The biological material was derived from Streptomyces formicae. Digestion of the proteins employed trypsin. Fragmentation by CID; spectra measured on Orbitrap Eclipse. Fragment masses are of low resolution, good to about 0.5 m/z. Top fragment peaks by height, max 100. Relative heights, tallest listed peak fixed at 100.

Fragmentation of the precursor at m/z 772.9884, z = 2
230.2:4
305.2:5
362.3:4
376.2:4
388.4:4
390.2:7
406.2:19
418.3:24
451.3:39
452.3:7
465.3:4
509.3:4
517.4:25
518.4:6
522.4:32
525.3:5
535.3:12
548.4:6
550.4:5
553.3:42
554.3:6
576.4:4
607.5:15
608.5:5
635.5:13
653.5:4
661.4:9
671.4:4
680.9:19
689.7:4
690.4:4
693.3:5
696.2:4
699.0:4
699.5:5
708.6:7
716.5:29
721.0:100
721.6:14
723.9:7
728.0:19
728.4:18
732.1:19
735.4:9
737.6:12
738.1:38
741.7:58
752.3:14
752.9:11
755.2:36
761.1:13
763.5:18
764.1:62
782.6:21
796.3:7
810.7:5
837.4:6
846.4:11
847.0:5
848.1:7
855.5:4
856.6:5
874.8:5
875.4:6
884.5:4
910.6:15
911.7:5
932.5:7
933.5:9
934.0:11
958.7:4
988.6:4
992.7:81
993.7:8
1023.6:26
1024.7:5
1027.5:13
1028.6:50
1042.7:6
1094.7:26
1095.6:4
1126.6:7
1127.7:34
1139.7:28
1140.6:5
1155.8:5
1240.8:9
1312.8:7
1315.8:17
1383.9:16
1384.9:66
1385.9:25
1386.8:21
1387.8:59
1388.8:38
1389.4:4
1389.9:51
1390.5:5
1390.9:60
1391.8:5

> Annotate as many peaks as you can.
451.3 y1+, 522.4 y2+, 635.5 y3+, 782.6 y4+, 992.7 y6+, 1139.7 y7+, 406.2 b1+, 553.3 b2+, 763.5 b4+, 910.6 b5+, 1023.6 b6+, 1094.7 b7+, 535.3 b2-H2O+, 764.1 prec-H2O++, 452.3 y1+ isotope, 554.3 b2+ isotope, 911.7 b5+ isotope, 993.7 y6+ isotope, 1024.7 b6+ isotope, 1095.6 b7+ isotope, 1140.6 y7+ isotope

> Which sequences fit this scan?
[TMTpro]-TFPIFLAK[TMTpro]
Match confidence: 0.99

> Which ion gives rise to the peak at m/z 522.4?
The ion at m/z 522.4 is y2+, corresponding to the last 2 residues (AK), charge 1+.

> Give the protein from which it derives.
Hydroxymethylpyrimidine ABC transporter, substrate-binding component (KY5_7175, A0A291QL63), residues 157 to 164.

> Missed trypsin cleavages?
Missed cleavages: none.